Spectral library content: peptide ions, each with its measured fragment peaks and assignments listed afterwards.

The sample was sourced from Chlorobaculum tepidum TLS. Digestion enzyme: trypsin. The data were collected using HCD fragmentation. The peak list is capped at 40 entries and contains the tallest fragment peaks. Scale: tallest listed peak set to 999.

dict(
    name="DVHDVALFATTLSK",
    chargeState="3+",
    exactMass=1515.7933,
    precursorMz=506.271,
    mz=[187.144, 191.117, 197.128, 201.123, 207.113, 215.139, 234.123, 234.144, 235.107, 244.165, 246.181, 253.093, 256.129, 264.176, 307.679, 347.229, 352.161, 369.177, 395.217, 418.229, 423.199, 437.761, 448.276, 467.188, 517.297, 538.263, 549.324, 566.257, 602.350, 614.351, 620.361, 637.294, 674.397, 722.383, 749.420, 750.378, 767.429, 771.413, 789.425, 902.508],
    intensity=[131, 131, 150, 111, 165, 82, 168, 322, 133, 87, 387, 98, 106, 102, 110, 170, 222, 382, 121, 145, 95, 245, 191, 439, 126, 87, 445, 497, 112, 492, 579, 999, 106, 97, 87, 379, 363, 95, 423, 170],
    label=["int. TL-CO", "", "int. TL-H2O", "int. LS", "", "int. TL", "", "y2", "", "", "", "int. HD", "", "", "", "y3", "b3", "", "", "", "int. HDVA", "", "y4", "b4", "y10-NH3++", "a5", "y5", "b5", "y6-H2O", "", "y6", "b6", "", "a7", "y7-H2O", "b7", "y7", "", "", ""]
)
Confidence: firm, 99%

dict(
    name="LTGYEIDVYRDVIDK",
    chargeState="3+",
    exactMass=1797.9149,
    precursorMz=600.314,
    mz=[187.144, 193.097, 197.128, 215.139, 221.092, 254.150, 262.140, 293.113, 322.140, 350.135, 375.224, 451.182, 474.292, 504.279, 561.793, 618.336, 641.381, 682.856, 762.378, 764.388, 792.898, 843.423, 861.446, 908.483, 976.473, 1007.551, 1068.585, 1089.556, 1104.571, 1111.504, 1122.578, 1210.572, 1212.556, 1218.608, 1235.662, 1295.661, 1323.656, 1364.704, 1424.705, 1438.683],
    intensity=[712, 494, 160, 439, 377, 133, 677, 164, 145, 255, 179, 129, 116, 101, 116, 291, 102, 334, 138, 230, 999, 544, 188, 311, 248, 294, 175, 159, 116, 223, 772, 184, 114, 153, 409, 109, 227, 187, 118, 202],
    label=["a2", "int. GY-CO", "b2-H2O", "b2", "int. GY", "b3-H2O", "y2", "int. YE", "int. TGY", "int. GYE", "y3", "int. TGYE", "y4", "y8++", "y9++", "y10++", "", "y11++", "", "y12++", "y13++", "y14++", "", "y7", "", "y8", "", "", "y9-H2O", "", "y9", "", "", "", "y10", "", "", "y11", "b12", ""]
)
Confidence: firm, 99%

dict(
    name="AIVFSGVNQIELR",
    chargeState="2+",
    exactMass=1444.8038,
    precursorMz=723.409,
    mz=[185.128, 207.113, 219.149, 239.176, 243.109, 247.144, 274.118, 284.197, 288.203, 361.048, 361.076, 361.103, 363.203, 391.199, 417.246, 464.343, 530.331, 581.816, 658.389, 671.392, 680.001, 680.313, 755.405, 772.431, 845.569, 871.501, 895.077, 911.488, 928.521, 997.539, 998.522, 1002.897, 1003.031, 1015.553, 1025.537, 1145.602, 1162.622, 1175.030, 1243.685, 1261.690],
    intensity=[589, 33, 149, 52, 41, 65, 33, 243, 176, 30, 29, 31, 30, 32, 98, 25, 71, 31, 60, 28, 29, 26, 62, 351, 28, 136, 29, 29, 501, 73, 34, 37, 33, 999, 36, 39, 805, 28, 32, 271],
    label=["b2", "", "int. VF-CO", "", "int. NQ", "int. VF", "", "b3", "y2", "", "", "", "", "int. VFSG", "y3", "", "y4", "y10++", "y5", "", "", "", "y6-NH3", "y6", "", "y7", "", "y8-NH3", "y8", "y9-H2O", "y9-NH3", "", "", "y9", "", "y10-NH3", "y10", "", "y11-H2O", "y11"]
)
Confidence: firm, 99%

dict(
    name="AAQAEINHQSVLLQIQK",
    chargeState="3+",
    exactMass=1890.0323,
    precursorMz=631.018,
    mz=[183.076, 199.180, 200.103, 209.103, 227.175, 242.150, 257.161, 258.145, 271.140, 275.171, 288.203, 355.234, 388.255, 402.246, 516.314, 577.655, 597.354, 613.328, 621.320, 629.398, 693.330, 710.919, 742.482, 775.939, 802.452, 810.957, 819.447, 866.475, 920.494, 928.583, 959.472, 960.472, 961.476, 990.464, 992.515, 998.598, 1033.578, 1056.638, 1103.551, 1233.660],
    intensity=[279, 626, 586, 468, 603, 792, 533, 678, 636, 753, 276, 431, 735, 969, 549, 327, 347, 310, 274, 670, 455, 318, 925, 335, 331, 999, 286, 601, 616, 787, 280, 374, 627, 263, 373, 271, 593, 378, 324, 378],
    label=["", "int. LL-CO", "int. AQ", "", "int. LL", "int. LQ", "y2-H2O", "y2-NH3", "b3", "y2", "", "int. LLQ", "y3", "", "y4", "", "y10++", "", "", "y5", "", "y12++", "y6", "", "", "y14++", "", "y15-NH3++", "", "y8", "", "", "", "", "", "", "", "y9", "", ""]
)
Confidence: firm, 98%

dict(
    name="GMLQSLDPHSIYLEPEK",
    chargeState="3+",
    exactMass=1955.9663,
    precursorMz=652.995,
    mz=[183.112, 183.149, 189.069, 201.123, 217.136, 225.123, 227.102, 229.118, 234.124, 235.119, 242.150, 243.133, 244.093, 258.146, 262.119, 302.153, 304.164, 311.824, 312.155, 341.144, 373.208, 502.254, 558.292, 563.283, 597.810, 606.817, 671.362, 764.386, 764.889, 778.399, 820.408, 828.420, 840.426, 865.412, 891.488, 959.532, 964.475, 978.513, 1212.628, 1256.373],
    intensity=[111, 116, 340, 232, 110, 150, 300, 167, 136, 643, 481, 103, 119, 132, 122, 190, 105, 106, 113, 130, 999, 157, 417, 177, 193, 665, 109, 150, 198, 188, 174, 146, 280, 115, 129, 242, 199, 446, 344, 110],
    label=["int. SL-H2O", "", "b2", "int. SL", "", "int. LE-H2O", "int. EP", "int. LD", "", "int. PH", "int. LQ", "int. LE", "", "y2-H2O", "", "b3", "", "", "", "", "y3", "y4", "y9++", "", "y10-H2O++", "y10++", "", "y13++", "y13++ M+1", "y6", "", "y14++", "", "", "y7", "", "", "y8", "y10", ""]
)
Confidence: firm, 99%